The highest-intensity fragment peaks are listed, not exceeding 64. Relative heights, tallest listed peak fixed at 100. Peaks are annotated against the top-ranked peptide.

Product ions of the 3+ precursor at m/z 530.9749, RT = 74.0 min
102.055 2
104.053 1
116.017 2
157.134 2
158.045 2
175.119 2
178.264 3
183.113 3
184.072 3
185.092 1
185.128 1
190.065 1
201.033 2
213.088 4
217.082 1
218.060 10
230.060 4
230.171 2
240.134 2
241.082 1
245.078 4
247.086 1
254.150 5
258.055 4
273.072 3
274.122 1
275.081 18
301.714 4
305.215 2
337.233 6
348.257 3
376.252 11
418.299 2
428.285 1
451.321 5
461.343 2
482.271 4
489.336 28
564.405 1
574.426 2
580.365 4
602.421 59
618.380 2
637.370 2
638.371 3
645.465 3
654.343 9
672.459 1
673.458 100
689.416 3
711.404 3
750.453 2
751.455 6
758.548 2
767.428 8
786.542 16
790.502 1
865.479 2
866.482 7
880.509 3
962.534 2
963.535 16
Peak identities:
102.06 E immonium
104.05 M immonium
305.22 intact tag
451.32 y1
580.37 y2
654.34 b3
711.40 y3
767.43 b4
880.51 b5
Possible identities:
* [TMTpro]-YADLLMEK[TMTpro] | probable
Calculated mass: 1589.8984 Da
Cleavages seen: 5 of 7
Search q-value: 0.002
Order not fixed by the main ion series: Y1-D3

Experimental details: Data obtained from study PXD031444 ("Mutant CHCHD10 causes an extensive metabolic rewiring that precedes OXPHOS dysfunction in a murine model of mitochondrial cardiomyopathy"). Material from Mus musculus was analysed. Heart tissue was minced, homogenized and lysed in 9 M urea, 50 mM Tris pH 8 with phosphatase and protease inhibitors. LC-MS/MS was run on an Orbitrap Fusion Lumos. Experimental condition: material: heart. Digested with trypsin. Which instrument and fragmentation? Orbitrap Fusion Lumos and HCD.